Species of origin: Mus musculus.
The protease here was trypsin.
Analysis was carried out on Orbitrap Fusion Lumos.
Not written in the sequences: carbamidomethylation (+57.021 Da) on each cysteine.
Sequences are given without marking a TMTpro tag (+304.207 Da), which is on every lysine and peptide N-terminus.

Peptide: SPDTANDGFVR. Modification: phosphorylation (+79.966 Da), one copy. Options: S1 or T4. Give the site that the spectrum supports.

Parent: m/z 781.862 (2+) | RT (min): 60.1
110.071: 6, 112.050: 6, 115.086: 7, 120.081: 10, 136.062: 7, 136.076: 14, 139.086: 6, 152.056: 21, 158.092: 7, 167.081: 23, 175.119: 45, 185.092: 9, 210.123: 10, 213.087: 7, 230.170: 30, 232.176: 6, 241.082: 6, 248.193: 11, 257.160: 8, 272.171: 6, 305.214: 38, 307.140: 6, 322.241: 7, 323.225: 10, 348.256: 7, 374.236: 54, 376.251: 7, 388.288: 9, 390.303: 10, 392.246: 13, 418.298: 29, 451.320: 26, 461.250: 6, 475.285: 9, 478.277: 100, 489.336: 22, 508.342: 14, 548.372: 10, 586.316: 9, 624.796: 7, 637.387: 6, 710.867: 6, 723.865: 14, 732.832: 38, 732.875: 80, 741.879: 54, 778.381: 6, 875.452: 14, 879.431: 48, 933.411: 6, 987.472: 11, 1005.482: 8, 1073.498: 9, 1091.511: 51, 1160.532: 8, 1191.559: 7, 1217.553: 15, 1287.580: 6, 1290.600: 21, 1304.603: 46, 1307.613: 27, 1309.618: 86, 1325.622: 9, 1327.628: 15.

Fits S1, not T4: y8 at 879.431 and y10 at 1091.511. The modified site is S1, giving S(ph)PDTANDGFVR.

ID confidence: 0.99
Matched peaks: F immonium 120.081; y1-17 158.092; y1 175.119; y2-17 257.160; cleaved tag 305.214; y4-17 461.250; y4 478.277; b3-98 586.316; precursor-98(2+) 732.875; y7 778.381; y8 879.431; b7-98 987.472; y10-18 1073.498; y10 1091.511; b9-98 1191.559